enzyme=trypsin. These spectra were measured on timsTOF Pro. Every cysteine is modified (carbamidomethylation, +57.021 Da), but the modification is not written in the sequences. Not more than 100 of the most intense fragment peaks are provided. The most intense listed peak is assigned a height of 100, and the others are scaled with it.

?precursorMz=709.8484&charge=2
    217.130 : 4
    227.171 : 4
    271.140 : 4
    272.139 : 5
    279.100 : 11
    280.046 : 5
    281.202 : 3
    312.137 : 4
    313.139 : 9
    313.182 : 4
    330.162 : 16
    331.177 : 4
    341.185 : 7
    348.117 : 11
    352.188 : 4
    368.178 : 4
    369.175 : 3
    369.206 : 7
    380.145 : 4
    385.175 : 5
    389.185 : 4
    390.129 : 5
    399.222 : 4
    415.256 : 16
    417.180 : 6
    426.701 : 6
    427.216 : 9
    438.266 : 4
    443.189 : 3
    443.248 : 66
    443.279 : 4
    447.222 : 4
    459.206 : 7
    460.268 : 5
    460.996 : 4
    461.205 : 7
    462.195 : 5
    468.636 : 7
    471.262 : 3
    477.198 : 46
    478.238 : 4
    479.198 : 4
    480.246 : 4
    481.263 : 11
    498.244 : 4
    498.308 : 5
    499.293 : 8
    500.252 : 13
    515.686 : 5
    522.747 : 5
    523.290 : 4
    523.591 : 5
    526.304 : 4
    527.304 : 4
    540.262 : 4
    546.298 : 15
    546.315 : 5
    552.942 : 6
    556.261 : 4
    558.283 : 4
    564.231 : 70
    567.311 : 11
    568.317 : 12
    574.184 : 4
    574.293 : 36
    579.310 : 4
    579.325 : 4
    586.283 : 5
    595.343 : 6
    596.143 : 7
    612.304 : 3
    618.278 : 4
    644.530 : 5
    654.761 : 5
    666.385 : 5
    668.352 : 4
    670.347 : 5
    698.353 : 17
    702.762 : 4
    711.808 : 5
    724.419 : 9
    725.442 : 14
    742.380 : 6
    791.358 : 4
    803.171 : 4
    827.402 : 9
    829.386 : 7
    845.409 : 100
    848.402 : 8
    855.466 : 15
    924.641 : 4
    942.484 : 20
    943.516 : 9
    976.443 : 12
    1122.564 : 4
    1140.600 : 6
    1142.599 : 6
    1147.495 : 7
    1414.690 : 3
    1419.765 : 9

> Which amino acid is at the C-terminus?
Glutamate [E].

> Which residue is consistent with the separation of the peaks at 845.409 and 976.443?
They sit 131.034 apart, and that matches methionine (M) (residue mass 131.040).

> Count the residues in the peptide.
Number of residues: 13.

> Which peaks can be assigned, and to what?
279.100,y2
380.145,y3
477.198,y4
564.231,y5
845.409,y8
976.443,y9
330.162,b3
443.248,b4
574.293,b5
742.380,b7
855.466,b8
942.484,b9
1140.600,b11
827.402,y8-H2O
1122.564,b11-H2O
415.256,a4
399.222,int LSPT
417.180,int SPTM
567.311,int PALSPT

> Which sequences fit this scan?
TDILMPALSPTME
Chance of being right: 99%
Close rivals: none

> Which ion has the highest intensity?
Identity of m/z 845.409: y8 - the last 8 residues (PALSPTME), charge 1+.

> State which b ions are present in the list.
b3, b4, b5, b7, b8, b9 and b11.

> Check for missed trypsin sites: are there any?
No, none.